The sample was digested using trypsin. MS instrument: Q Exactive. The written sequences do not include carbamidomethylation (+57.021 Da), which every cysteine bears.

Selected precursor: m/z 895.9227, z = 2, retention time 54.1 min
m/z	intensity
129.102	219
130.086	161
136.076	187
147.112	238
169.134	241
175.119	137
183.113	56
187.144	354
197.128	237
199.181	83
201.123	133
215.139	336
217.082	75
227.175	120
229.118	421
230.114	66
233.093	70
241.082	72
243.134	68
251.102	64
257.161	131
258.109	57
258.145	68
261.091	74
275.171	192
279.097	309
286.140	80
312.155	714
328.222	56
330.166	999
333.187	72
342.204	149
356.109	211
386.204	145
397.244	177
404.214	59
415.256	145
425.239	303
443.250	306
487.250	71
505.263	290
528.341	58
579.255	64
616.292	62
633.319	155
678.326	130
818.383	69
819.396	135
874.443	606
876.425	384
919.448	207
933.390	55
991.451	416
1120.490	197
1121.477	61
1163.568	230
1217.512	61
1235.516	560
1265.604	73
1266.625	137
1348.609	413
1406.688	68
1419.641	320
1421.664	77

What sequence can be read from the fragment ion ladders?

The neutral mass is 1789.831 Da for the 2+ precursor at m/z 895.9227.

Beginning at water plus a proton (19.018), read the y ions from the C-terminus:
y1 147.112: +128.094 = K
y2 275.171: +128.059 = Q
y3 404.214: +129.043 = E
y4 505.263: +101.049 = T
y5 633.319: +128.056 = Q
y6 819.396: +186.077 = W
y7 876.425: +57.029 = G
y8 991.451: +115.026 = possibly D
y9 1120.490: +129.039 = E
y10 1235.516: +115.026 = D
y11 1348.609: +113.093 = L/I
Step from the final y ion to the whole peptide (MH+): 442.23 = an unread stretch

The b ladder begins at 1.007 (a proton) and is read from the N-terminus:
b2 229.118: +228.111 = perhaps D + L/I, or E + V, or M + P (order unknown)
b3 330.166: +101.048 = T
b4 443.250: +113.084 = L/I

Result: <gap 228.111>TLLDE<gap 115.026>GWQTEQK, incomplete where a mass is shown. L is written for L/I.

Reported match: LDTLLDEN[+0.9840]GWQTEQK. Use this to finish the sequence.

LD accounts for the 228.111 gap (calc. 228.111).
N[+0.9840] accounts for the 115.026 gap (calc. 115.027).
Peptide mass: 1789.837 Da (calculated).

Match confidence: 99%
Annotated peaks: 129.102 (y1-H2O), 130.086 (y1-NH3), 147.112 (y1), 187.144 (internal TL-CO), 197.128 (internal TL-H2O), 199.181 (internal LL-CO), 201.123 (a2), 215.139 (internal TL), 217.082 (internal DT), 227.175 (internal LL), 229.118 (b2), 230.114 (internal QT), 257.161 (y2-H2O), 258.109 (internal EQ), 258.145 (y2-NH3), 275.171 (y2), 312.155 (b3-H2O), 328.222 (internal TLL), 330.166 (b3), 342.204 (internal LLD), 386.204 (y3-H2O), 404.214 (y3), 415.256 (a4), 425.239 (b4-H2O), 443.250 (b4), 487.250 (y4-H2O), 505.263 (y4), 616.292 (y5-NH3), 633.319 (y5), 819.396 (y6), 876.425 (y7), 991.451 (y8), 1120.490 (y9), 1217.512 (y10-H2O), 1235.516 (y10), 1348.609 (y11)